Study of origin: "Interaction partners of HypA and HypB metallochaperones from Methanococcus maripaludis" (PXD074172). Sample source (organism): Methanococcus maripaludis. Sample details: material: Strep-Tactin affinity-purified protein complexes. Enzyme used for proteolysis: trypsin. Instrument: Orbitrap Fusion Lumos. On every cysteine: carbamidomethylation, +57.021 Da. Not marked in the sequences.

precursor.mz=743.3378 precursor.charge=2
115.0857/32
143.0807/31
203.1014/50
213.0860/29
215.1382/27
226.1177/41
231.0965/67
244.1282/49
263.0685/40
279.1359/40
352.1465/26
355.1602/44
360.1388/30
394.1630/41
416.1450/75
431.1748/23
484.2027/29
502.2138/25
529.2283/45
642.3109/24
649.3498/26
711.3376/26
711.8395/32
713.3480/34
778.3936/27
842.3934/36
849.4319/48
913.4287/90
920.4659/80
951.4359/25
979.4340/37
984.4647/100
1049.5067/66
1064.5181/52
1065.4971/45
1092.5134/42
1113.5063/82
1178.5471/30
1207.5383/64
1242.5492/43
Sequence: AATEEAAEALIDM(ox)L, carrying a sodium ion in place of a proton (+21.982 Da) at an undetermined site, 0.90
Neutral mass: 1484.661 Da
Ions assigned: 115.0857 (a2) | 143.0807 (b2) | 203.1014 (internal TE-CO) | 213.0860 (internal TE-H2O) | 215.1382 (y2-CH4SO) | 226.1177 (b3-H2O) | 231.0965 (internal TE) | 244.1282 (b3) | 279.1359 (y2) | 352.1465 (y3-CH4SO) | 355.1602 (b4-H2O) | 360.1388 (internal TEE) | 416.1450 (y3) | 431.1748 (internal ATEE) | 484.2027 (b5-H2O) | 502.2138 (b5) | 529.2283 (y4) | 642.3109 (y5) | 649.3498 (y6-CH4SO) | 711.3376 (precursor-CH4SO(2+)) | 711.8395 (precursor-CH4SO(2+) isotope) | 713.3480 (y6) | 778.3936 (y7-CH4SO) | 842.3934 (y7) | 849.4319 (y8-CH4SO) | 913.4287 (y8) | 920.4659 (y9-CH4SO) | 984.4647 (y9) | 1049.5067 (y10-CH4SO) | 1113.5063 (y10) | 1178.5471 (y11-CH4SO) | 1207.5383 (b12) | 1242.5492 (y11)